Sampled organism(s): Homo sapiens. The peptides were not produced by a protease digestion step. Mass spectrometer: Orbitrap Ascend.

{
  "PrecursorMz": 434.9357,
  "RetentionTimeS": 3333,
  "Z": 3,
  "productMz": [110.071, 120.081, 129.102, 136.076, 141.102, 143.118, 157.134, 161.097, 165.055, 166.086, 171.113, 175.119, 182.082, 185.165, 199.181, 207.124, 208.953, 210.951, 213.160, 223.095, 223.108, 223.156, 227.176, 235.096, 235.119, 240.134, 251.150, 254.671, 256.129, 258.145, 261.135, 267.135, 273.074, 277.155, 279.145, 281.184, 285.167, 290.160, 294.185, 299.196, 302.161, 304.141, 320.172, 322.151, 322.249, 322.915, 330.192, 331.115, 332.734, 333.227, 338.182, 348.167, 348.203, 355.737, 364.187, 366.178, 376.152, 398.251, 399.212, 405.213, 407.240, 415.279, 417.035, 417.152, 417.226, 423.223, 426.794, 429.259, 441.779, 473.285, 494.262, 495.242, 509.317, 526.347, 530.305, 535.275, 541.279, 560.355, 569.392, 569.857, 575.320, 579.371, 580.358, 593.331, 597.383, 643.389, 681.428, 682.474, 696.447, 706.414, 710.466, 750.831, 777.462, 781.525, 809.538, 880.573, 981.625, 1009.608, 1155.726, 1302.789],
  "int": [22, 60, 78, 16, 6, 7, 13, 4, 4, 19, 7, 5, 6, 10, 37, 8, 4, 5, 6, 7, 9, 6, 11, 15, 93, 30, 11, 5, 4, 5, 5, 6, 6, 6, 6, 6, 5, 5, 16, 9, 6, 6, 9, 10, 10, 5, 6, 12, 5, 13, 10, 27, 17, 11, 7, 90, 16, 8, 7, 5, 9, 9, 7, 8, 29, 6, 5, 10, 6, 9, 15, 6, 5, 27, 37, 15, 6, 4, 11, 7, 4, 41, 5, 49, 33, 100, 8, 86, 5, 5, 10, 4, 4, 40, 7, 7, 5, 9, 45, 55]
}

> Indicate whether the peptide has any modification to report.
No, there is none to report.

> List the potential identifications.
QRLKAIVAEKF
Confidence: near certain

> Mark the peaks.
- 682.474: a6
- 120.081: imm(F)
- 1302.789: parent
- 593.331: y5
- 579.371: b5-H2O
- 597.383: b5
- 526.347: b4
- 166.086: y1
- 294.185: y2
- 494.262: y4
- 355.737: b6++
- 569.392: a5
- 429.259: parent-NH3+++
- 710.466: b6
- 1009.608: b9
- 299.196: b5++
- 398.251: b3
- 880.573: b8
- 809.538: b7
- 277.155: y2-NH3
- 423.223: y3
- 580.358: b5-NH3
- 254.671: b4-H2O++
- 706.414: y6
- 509.317: b4-NH3
- 981.625: a9
- 405.213: y3-H2O
- 285.167: b2
- 560.355: b10-H2O++
- 575.320: y5-H2O

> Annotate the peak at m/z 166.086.
Assignment for m/z 166.086: y1, i.e. the last residue (F), charge 1+.

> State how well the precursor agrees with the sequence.
By calculation the m/z is 434.9346, which means an error of +2.5 ppm.

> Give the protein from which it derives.
Conserved oligomeric Golgi complex subunit 4 (COG4, Q9H9E3), residues 193 to 203.

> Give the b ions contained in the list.
b2, b3, b4, b5, b6, b7, b8 and b9.